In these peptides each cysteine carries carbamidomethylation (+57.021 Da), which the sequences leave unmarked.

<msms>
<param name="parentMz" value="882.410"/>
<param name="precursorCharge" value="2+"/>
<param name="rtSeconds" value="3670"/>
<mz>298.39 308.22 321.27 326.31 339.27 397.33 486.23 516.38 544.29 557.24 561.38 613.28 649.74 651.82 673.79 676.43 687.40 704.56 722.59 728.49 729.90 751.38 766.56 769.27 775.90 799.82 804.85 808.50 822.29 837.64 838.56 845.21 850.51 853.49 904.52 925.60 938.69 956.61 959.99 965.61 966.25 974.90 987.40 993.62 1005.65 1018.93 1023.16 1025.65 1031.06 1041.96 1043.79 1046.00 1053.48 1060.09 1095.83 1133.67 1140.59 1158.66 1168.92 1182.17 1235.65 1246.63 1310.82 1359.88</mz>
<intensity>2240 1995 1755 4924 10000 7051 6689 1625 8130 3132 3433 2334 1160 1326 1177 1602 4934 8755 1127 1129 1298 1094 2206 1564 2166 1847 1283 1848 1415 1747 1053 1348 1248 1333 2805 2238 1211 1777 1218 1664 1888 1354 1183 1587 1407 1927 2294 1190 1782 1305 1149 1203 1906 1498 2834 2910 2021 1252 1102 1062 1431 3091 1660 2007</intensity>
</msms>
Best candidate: FESELSDPVELLVAES
Confidence in the match: tentative
Neutral mass: 1762.805 Da
Explained peaks: 808.50 (b7) | 938.69 (y9-H2O) | 956.61 (y9) | 1133.67 (b10) | 1158.66 (y11) | 1246.63 (b11) | 1359.88 (b12)

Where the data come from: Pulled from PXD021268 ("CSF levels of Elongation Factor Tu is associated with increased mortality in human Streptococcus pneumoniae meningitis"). The sample originates from Homo sapiens. Experimental condition: material: cerebrospinal fluid; clinical group: pneumococcal meningitis; time: hospital admission, before antibiotics. The digest was prepared with trypsin. Fragmentation: CID; instrument: LTQ Orbitrap. The fragment scans are low resolution (about ±0.5 m/z).